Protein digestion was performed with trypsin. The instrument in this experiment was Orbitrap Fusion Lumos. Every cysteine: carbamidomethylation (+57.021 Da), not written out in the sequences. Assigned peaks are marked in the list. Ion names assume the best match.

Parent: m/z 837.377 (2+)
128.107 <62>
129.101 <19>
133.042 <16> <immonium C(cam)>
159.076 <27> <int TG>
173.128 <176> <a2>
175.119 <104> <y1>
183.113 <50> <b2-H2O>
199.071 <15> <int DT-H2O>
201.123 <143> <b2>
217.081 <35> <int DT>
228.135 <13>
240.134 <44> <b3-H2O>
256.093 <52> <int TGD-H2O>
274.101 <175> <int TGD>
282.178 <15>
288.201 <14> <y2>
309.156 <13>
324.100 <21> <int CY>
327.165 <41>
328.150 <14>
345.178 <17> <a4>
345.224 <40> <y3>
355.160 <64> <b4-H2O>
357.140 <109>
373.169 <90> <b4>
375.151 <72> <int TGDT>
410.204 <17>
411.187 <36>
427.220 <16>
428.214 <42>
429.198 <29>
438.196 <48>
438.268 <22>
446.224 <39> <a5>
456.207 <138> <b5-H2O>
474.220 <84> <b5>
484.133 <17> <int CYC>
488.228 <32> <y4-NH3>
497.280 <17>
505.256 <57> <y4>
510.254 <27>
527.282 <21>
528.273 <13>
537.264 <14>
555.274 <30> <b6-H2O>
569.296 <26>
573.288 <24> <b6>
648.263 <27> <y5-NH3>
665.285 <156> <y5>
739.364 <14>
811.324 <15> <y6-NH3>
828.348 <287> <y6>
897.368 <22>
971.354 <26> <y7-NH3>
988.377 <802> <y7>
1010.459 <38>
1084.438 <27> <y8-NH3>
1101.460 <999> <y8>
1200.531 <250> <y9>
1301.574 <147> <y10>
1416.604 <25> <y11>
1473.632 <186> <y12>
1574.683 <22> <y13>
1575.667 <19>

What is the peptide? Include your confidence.
VTGDTVLCYCCGLR 99%